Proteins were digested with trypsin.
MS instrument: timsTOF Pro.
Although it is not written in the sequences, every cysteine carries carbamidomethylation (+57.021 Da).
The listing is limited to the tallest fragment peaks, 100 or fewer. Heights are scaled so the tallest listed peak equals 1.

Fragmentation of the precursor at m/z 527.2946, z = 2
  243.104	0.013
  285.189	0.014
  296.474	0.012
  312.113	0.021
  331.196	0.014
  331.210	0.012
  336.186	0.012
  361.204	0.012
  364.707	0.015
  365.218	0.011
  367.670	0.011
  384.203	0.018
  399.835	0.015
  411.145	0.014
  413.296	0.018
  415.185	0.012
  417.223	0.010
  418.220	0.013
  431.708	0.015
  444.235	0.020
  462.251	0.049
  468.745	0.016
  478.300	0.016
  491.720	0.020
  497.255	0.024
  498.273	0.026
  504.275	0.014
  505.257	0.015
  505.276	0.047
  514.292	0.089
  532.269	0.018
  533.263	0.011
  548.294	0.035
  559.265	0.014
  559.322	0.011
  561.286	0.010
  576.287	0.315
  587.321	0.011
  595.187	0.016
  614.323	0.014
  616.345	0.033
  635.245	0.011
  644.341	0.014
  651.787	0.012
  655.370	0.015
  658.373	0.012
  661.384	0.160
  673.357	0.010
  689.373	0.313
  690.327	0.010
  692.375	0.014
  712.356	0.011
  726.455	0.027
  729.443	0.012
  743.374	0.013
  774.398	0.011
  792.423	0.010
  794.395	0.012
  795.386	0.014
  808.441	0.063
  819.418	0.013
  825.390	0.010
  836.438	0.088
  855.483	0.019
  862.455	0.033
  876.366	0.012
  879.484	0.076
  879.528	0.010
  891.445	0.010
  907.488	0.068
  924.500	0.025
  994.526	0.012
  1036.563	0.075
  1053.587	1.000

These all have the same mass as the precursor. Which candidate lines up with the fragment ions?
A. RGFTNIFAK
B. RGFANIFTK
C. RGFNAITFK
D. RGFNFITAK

A, RGFTNIFAK. The b and y ion matches total 8 for A, 2 for B, 2 for C and 3 for D.

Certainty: high, 99%
Identified fragments: 365.22 = y3, 478.30 = y4, 361.20 = b3, 462.25 = b4, 576.29 = b5, 689.37 = b6, 836.44 = b7, 907.49 = b8, 879.48 = y8-H2O, 444.24 = b4-H2O, 559.27 = b5-NH3, 336.19 = b6-H2O++, 819.42 = b7-NH3, 548.29 = a5, 808.44 = a7, 1053.59 = precursor